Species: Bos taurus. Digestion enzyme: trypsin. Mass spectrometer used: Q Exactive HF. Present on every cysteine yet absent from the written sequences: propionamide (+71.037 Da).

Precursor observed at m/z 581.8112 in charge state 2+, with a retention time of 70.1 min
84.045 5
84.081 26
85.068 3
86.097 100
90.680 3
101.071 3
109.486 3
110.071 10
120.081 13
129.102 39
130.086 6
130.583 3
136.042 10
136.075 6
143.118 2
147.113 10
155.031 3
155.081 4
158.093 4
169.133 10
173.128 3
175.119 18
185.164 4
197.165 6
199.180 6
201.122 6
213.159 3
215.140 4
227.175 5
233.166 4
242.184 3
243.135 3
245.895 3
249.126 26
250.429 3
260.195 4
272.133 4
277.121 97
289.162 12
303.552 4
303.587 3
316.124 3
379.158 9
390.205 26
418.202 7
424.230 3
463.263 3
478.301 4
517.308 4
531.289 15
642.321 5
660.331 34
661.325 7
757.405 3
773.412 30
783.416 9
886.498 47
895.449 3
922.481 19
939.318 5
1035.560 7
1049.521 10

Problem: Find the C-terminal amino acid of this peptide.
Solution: Arginine, symbol R.

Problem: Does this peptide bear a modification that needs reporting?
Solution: Yes. The peptide carries the following: dioxidation on M2.

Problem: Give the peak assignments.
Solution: 175.119 is y1, 289.162 is y2, 418.202 is y3, 531.289 is y4, 660.331 is y5, 773.412 is y6, 886.498 is y7, 1049.521 is y8, 277.121 is b2, 390.205 is b3, 158.093 is y1-NH3, 272.133 is y2-NH3, 642.321 is y5-H2O, 249.126 is a2, 199.180 is internal-LL-CO, 215.140 is internal-LE-CO, 227.175 is internal-LL, 243.135 is internal-LE, 84.045 is imm. E-H2O, 86.097 is imm. L/I

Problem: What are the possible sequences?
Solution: LM(+31.99)LLELENR (90%)

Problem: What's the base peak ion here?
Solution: The identity of the m/z 86.097 peak is imm. L/I: the immonium ion of leucine or isoleucine.

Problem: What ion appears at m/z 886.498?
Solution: m/z 886.498 is y7: the last 7 residues (LLELENR), charge 1+.

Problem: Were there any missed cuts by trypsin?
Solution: It has none.